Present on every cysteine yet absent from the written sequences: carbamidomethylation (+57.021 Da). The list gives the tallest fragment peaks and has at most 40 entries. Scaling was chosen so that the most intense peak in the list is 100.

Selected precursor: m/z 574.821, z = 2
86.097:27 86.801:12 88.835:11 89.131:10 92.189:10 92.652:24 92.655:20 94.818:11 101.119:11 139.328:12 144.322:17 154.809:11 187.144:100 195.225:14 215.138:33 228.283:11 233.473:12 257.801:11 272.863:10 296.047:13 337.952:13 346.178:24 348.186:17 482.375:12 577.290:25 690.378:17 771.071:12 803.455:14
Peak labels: imm L/I at 86.097, a2 at 187.144, b2 at 215.138, b3 at 346.178, y4 at 348.186, y7 at 577.290, y8 at 690.378, y9 at 803.455
What it could be:
* TIMLLGATGSGK - 0.90
Modified residues: none
Chemical formula: C49H89N13O16S
Calculated monoisotopic mass: 1147.6271 Da
Share of listed intensity explained: 50%
Bonds covered: 5 of 11
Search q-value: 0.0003
Taxon: Sparus aurata
Neutral mass: 1147.627 Da
Order not shown by the fragments: T1-I2, G6-T8, G9-K12

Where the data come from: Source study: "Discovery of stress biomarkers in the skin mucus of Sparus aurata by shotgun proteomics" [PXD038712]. The sample originates from Sparus aurata. The sample: material: skin mucus; treatment: hypoxia. For digestion, trypsin was used. Instrument = Q Exactive.